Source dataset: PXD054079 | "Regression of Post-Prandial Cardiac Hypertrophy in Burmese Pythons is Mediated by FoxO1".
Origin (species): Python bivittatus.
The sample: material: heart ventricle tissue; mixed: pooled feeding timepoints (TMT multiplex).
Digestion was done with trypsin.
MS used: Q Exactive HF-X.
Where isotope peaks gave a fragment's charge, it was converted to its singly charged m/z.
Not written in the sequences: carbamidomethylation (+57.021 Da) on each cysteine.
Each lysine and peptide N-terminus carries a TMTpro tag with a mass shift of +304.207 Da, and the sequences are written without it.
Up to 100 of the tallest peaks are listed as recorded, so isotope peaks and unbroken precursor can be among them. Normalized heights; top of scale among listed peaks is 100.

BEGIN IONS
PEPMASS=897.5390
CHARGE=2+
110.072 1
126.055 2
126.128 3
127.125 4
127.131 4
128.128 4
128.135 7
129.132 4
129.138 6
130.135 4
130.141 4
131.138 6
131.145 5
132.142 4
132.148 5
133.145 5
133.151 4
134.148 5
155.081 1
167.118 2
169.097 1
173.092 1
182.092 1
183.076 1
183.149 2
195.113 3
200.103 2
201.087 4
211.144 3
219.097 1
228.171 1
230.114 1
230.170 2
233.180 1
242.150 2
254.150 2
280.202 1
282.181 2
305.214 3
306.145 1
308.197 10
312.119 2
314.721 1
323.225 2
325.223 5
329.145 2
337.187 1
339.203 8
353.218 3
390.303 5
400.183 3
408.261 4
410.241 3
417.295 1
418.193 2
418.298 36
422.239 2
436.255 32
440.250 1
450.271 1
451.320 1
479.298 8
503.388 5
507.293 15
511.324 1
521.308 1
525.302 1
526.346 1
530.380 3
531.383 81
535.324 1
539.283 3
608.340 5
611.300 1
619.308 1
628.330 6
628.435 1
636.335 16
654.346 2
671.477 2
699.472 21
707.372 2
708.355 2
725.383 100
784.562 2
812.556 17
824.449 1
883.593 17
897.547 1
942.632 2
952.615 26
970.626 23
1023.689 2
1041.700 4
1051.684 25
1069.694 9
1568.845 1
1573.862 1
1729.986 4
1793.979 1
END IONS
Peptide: LIPALASVPPLQAEA, confident
Elemental formula: C77[13C]7H141N17[15N]2O23 | Calculated mass: 1793.0623 Da | Protein's organism: Python bivittatus | Precursor neutral mass: 1793.063 Da | Residues whose order the peaks leave open: P10-L11, Q12-A13, E14-A15
Interpreted peaks: y7 (725.383), b2 (531.383), b1 (418.298), internal PPLQ (436.255), b7-H2O (952.615), b8-H2O (1051.684), b7 (970.626), b4 (699.472), b5 (812.556), b6 (883.593), internal PPLQAE (636.335), internal PPLQA (507.293), internal PPL (308.197), b8 (1069.694), internal PLQ (339.203), tag reporter (128.135), tag reporter (129.138), tag reporter (131.138), y6 (628.330), tag reporter (134.148), a2 (503.388), a1 (390.303), tag reporter (133.145), tag reporter (131.145), tag reporter (132.148), tag reporter (130.141), tag reporter (132.142), tag reporter (127.131), a8 (1041.700), tag reporter (129.132), tag reporter (133.151), tag reporter (127.125), y2-H2O (201.087), tag reporter (128.128), tag reporter (130.135), internal PLQA (410.241), tag reporter (126.128), internal PP (195.113), internal PLQAE (539.283), y4-H2O (400.183), intact tag (305.214), internal IP (211.144), internal PALA (353.218), y7-NH3 (708.355), internal IPA (282.181), a5 (784.562), y7-H2O (707.372), a7 (942.632), internal LQ (242.150), y4 (418.193), internal IP-CO (183.149), a4 (671.477), internal QA (200.103), internal PP-CO (167.118), internal QAE (329.145), internal PALAS (440.250), internal PA (169.097), y8 (824.449), b3 (628.435), y2 (219.097), y6-NH3 (611.300)